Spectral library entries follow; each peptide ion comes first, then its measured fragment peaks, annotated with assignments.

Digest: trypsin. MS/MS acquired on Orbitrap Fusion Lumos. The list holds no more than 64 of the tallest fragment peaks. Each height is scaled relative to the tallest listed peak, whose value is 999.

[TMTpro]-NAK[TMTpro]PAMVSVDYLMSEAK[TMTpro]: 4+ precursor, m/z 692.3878
<pre>
136.075 : 226 = imm. Y
217.082 : 48 = internal SE
226.118 : 30
226.809 : 52
226.824 : 586
230.170 : 46
232.176 : 25
233.179 : 70
239.159 : 24
282.705 : 25
288.276 : 26
302.134 : 50 = internal SVD
305.214 : 124 = intact tag
323.227 : 32
341.142 : 35
364.233 : 76
388.286 : 40
390.303 : 44
404.282 : 83
418.298 : 175
440.936 : 60
447.803 : 58
451.319 : 603 = y1
461.300 : 50
461.801 : 476 = b3++
520.348 : 52
522.355 : 417 = y2
545.343 : 35
545.846 : 206 = b5++
548.372 : 34
581.360 : 104
598.390 : 32
603.387 : 121
611.365 : 401 = b6++
621.397 : 306
660.899 : 299 = b7++
674.420 : 203
695.409 : 205 = b8-H2O++
700.331 : 56
704.418 : 172 = b8++
709.417 : 146
738.430 : 284 = y4
745.447 : 48
748.423 : 58
753.947 : 89 = b9++
810.962 : 46
811.463 : 999 = b10++
869.468 : 144 = y5
879.000 : 126
892.997 : 225 = b11++
922.609 : 28
949.538 : 39 = b12++
997.578 : 40
1061.790 : 28
1067.092 : 30
1121.609 : 28
1223.615 : 84
1224.612 : 145
1228.642 : 41
1335.698 : 45
1461.772 : 47
2339.537 : 41
2571.622 : 29
</pre>
Match confidence: 99%

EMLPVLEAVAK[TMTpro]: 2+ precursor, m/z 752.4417
<pre>
169.133 : 260 = internal PV-CO
197.128 : 250 = internal PV
211.144 : 33 = internal LP
214.155 : 22
226.816 : 182
226.832 : 52
233.095 : 160 = a2
233.180 : 44
243.079 : 27 = b2-H2O
243.134 : 76 = internal LE
261.090 : 247 = b2
282.217 : 30
305.214 : 56 = intact tag
310.212 : 257 = internal LPV
314.170 : 96 = internal LEA
326.171 : 23
356.164 : 38 = b3-H2O
370.178 : 47
374.174 : 64 = b3
385.243 : 21
388.288 : 34
393.249 : 35
411.258 : 55 = y5++
413.240 : 25 = internal VLEA
434.257 : 24
439.254 : 287 = internal PVLE
451.320 : 494 = y1
453.216 : 28 = b4-H2O
457.210 : 39
471.227 : 35 = b4
482.297 : 37
494.298 : 22
510.291 : 216 = internal PVLEA
521.354 : 29
522.356 : 999 = y2
547.340 : 29
552.283 : 44 = b5-H2O
552.339 : 29
565.859 : 32 = y8++
570.294 : 73 = b5
581.365 : 28
609.358 : 68 = internal PVLEAV
621.425 : 447 = y3
639.332 : 20
655.385 : 21 = a6
660.424 : 16
680.393 : 18
683.379 : 23 = b6
692.462 : 552 = y4
699.340 : 34
702.413 : 11
738.405 : 12
770.378 : 32
803.496 : 68 = y5-H2O
812.419 : 12 = b7
820.499 : 13
821.504 : 451 = y5
853.476 : 12
873.451 : 15
883.455 : 13 = b8
934.588 : 352 = y6
1033.656 : 56 = y7
1130.708 : 171 = y8
1231.049 : 11
</pre>
Match confidence: 99%

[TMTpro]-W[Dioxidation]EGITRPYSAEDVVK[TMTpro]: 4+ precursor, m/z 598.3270
<pre>
187.107 : 38
226.813 : 67
226.829 : 91
227.066 : 20 = internal ED-H2O
230.170 : 13
232.177 : 16
233.181 : 37
245.077 : 18 = internal ED
275.697 : 41 = y2++
305.215 : 38 = intact tag
322.242 : 38
323.685 : 13
355.178 : 13
388.289 : 23
397.721 : 19
403.148 : 11 = internal SAED
450.318 : 32
451.319 : 822 = y1
461.303 : 11
523.285 : 30 = b1
540.293 : 59 = b6++
546.375 : 26
549.386 : 20
550.387 : 528 = y2
566.349 : 28
649.459 : 34 = y3
652.327 : 25 = b2
654.344 : 18
656.358 : 22 = y9++
663.263 : 19 = internal PYSAED
670.351 : 57 = b8++
699.368 : 13
699.871 : 46
704.861 : 51 = b9-H2O++
709.346 : 72 = b3
713.866 : 79 = b9++
735.388 : 88
749.385 : 148 = b10++
799.913 : 39
813.906 : 94 = b11++
835.431 : 52
862.921 : 37
871.419 : 999 = b12++
906.962 : 15
920.403 : 52
920.952 : 64 = b13++
1062.559 : 23 = b6-NH3
1090.527 : 32
1155.931 : 12
1309.641 : 11
1421.608 : 20
1438.679 : 12
1509.725 : 15
1580.684 : 58
1581.697 : 128
1585.713 : 11
1610.708 : 12
</pre>
Match confidence: 90%